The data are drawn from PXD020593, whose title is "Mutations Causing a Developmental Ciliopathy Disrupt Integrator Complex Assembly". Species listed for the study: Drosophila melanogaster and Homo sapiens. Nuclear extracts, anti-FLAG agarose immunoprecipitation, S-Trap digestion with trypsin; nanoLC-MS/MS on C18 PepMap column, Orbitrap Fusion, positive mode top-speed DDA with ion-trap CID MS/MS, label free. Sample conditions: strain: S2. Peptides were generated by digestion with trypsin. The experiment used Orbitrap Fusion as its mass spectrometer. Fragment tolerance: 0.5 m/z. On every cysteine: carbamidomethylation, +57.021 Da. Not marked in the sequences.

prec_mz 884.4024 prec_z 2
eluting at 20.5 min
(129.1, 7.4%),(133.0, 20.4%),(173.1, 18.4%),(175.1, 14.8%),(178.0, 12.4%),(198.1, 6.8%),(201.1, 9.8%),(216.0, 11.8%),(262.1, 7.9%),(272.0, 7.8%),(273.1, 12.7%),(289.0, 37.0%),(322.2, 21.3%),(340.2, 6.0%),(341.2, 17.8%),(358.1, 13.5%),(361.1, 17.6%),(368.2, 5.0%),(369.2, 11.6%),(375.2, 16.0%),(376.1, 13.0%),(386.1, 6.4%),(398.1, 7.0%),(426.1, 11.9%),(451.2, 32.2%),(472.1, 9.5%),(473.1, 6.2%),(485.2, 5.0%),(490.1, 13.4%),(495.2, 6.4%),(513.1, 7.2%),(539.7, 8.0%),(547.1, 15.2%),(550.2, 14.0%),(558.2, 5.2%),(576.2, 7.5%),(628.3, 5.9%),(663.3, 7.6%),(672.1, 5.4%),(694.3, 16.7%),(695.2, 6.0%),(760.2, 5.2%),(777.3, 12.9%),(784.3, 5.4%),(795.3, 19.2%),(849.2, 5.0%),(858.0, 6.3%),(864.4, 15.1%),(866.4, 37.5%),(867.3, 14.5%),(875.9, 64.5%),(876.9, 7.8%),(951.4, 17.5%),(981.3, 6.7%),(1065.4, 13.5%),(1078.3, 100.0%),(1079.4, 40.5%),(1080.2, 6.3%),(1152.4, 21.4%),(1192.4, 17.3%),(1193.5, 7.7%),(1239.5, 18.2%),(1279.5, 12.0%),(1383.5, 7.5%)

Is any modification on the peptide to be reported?
The answer is no.

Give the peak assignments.
m/z 1078.3: y10
m/z 1079.4: y10 isotope
m/z 866.4: y8
m/z 795.3: y7
m/z 173.1: a2
m/z 361.1: b3
m/z 1192.4: y11
m/z 694.3: y6
m/z 375.2: y3
m/z 547.1: y5
m/z 175.1: y1
m/z 867.3: y8 isotope
m/z 358.1: y3-NH3
m/z 490.1: y4
m/z 777.3: y7-H2O
m/z 1279.5: y12
m/z 201.1: b2
m/z 472.1: b4-NH3
m/z 539.7: y10^2
m/z 262.1: y2
m/z 576.2: b5
m/z 981.3: y9
m/z 695.2: y6 isotope
m/z 672.1: b6-H2O
m/z 784.3: y14^2
m/z 558.2: b5-H2O

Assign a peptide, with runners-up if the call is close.
  SICQSNPDATFGDISR (prob. 99%)

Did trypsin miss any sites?
No missed cleavages.

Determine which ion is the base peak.
Ion y10 is the peak at m/z 1078.3: the last 10 residues (PDATFGDISR), charge 1+.